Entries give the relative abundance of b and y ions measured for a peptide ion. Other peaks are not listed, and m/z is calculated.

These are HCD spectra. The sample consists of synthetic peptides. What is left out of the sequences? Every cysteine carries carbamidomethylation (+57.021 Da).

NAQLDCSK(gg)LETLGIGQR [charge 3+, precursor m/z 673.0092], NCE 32
[175.119,120] "y(1)"
[186.087,170] "b(2)"
[314.146,290] "b(3)"
[360.199,310] "y(3)"
[427.230,50] "b(4)"
[473.283,130] "y(4)"
[530.305,1000] "y(5)"
[643.389,360] "y(6)"
[744.436,540] "y(7)"
[795.899,30] "y(13)(2+)"
[873.479,540] "y(8)"
[986.563,390] "y(9)"
[1228.701,50] "y(10)"
[1315.733,50] "y(11)"
[1475.763,30] "y(12)"
[1590.790,20] "y(13)"

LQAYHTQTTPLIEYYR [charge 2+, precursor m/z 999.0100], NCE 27
[175.119,140] "y(1)"
[242.150,400] "b(2)"
[313.187,510] "b(3)"
[338.182,80] "y(2)"
[476.250,100] "b(4)"
[501.246,260] "y(3)"
[613.309,480] "b(5)"
[630.288,330] "y(4)"
[714.357,330] "b(6)"
[743.372,140] "y(5)"
[761.388,870] "y(12)(2+)"
[842.416,200] "b(7)"
[842.920,310] "y(13)(2+)"
[878.439,570] "y(14)(2+)"
[942.468,100] "y(15)(2+)"
[943.463,130] "b(8)"
[953.509,860] "y(7)"
[1044.511,190] "b(9)"
[1054.557,400] "y(8)"
[1155.604,560] "y(9)"
[1254.648,50] "b(11)"
[1283.663,590] "y(10)"
[1367.732,170] "b(12)"
[1384.711,1000] "y(11)"
[1496.774,110] "b(13)"
[1521.770,440] "y(12)"
[1684.833,50] "y(13)"
[1755.870,100] "y(14)"
[1822.901,50] "b(15)"

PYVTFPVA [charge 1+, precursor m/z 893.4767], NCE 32
[261.123,1000] "b(2)"
[286.176,570] "y(3)"
[360.192,590] "b(3)"
[433.245,250] "y(4)"
[461.239,390] "b(4)"
[608.308,210] "b(5)"
[705.361,70] "b(6)"

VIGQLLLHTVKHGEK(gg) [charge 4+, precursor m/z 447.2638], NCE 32
[213.160,650] "b(2)"
[261.156,520] "y(1)"
[270.181,70] "b(3)"
[390.198,340] "y(2)"
[447.220,500] "y(3)"
[466.286,100] "b(13)(3+)"
[506.291,260] "y(12)(3+)"
[525.278,650] "y(8)(2+)"
[581.820,440] "y(9)(2+)"
[584.279,320] "y(4)"
[638.362,610] "y(10)(2+)"
[694.904,1000] "y(11)(2+)"
[712.374,220] "y(5)"
[758.933,770] "y(12)(2+)"
[763.446,90] "b(14)(2+)"
[787.444,700] "y(13)(2+)"
[811.442,250] "y(6)"
[912.490,440] "y(7)"
[1049.549,300] "y(8)"

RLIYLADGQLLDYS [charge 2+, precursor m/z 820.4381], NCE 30
[106.050,10] "y(1)"
[269.113,500] "y(2)"
[270.192,40] "b(2)"
[383.277,270] "b(3)"
[384.140,60] "y(3)"
[423.248,70] "b(7)(2+)"
[451.758,130] "b(8)(2+)"
[497.224,40] "y(4)"
[515.788,190] "b(9)(2+)"
[546.340,230] "b(4)"
[572.330,250] "b(10)(2+)"
[610.308,30] "y(5)"
[628.872,20] "b(11)(2+)"
[659.424,450] "b(5)"
[730.461,440] "b(6)"
[845.488,430] "b(7)"
[902.509,100] "b(8)"
[1030.568,1000] "b(9)"
[1143.652,510] "b(10)"
[1256.736,260] "b(11)"
[1371.763,630] "b(12)"